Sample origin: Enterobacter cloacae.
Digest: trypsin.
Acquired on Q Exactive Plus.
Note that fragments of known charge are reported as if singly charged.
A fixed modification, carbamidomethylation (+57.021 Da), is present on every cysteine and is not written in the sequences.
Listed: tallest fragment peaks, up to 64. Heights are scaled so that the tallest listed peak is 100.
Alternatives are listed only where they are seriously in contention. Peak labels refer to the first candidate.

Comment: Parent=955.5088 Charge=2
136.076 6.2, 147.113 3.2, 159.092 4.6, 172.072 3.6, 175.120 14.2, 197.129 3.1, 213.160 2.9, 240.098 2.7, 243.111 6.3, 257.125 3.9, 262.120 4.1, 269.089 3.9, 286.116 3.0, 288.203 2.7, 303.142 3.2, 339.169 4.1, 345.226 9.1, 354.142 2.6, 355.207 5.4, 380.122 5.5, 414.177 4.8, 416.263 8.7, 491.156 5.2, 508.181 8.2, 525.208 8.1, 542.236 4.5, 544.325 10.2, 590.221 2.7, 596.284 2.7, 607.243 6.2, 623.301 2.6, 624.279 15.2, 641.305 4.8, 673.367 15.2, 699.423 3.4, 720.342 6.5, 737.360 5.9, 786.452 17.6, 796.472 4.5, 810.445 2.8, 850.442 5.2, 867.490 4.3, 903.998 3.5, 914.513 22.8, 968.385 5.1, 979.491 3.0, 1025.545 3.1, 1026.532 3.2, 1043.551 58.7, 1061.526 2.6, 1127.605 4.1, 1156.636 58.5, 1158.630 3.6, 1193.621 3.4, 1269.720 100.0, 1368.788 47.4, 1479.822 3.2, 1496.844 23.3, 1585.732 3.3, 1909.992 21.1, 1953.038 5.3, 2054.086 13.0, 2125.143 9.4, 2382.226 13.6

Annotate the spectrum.
y1+ (175.120); y2+ (288.203); y3+ (345.226); y4+ (416.263); y5+ (544.325); y6+ (673.367); y7+ (786.452); y8+ (914.513); y9+ (1043.551); y10+ (1156.636); y11+ (1269.720); y12+ (1368.788); y13+ (1496.844); b2+ (172.072); b3+ (286.116); b4+ (414.177); b5+ (542.236); b6+ (641.305); y9-H2O+ (1025.545); y9-NH3+ (1026.532); y13-NH3+ (1479.822); b3-NH3+ (269.089); b5-NH3+ (525.208); b6-H2O+ (623.301); b6-NH3+ (624.279); b7-NH3+ (737.360); b8-NH3+ (850.442); b9-NH3+ (979.491); precursor+ (1909.992); internal-VL (213.160); internal-NQ (243.111); internal-QQ (257.125)

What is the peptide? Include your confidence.
GNNQQVLLEQLEQAGIR 0.85; GNNQQVILEQLEQAGIR 0.10

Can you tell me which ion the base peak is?
m/z 1269.720 is assigned as y11+, that is, the last 11 residues (LLEQLEQAGIR), charge 1+.

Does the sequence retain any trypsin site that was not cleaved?
No missed cleavages.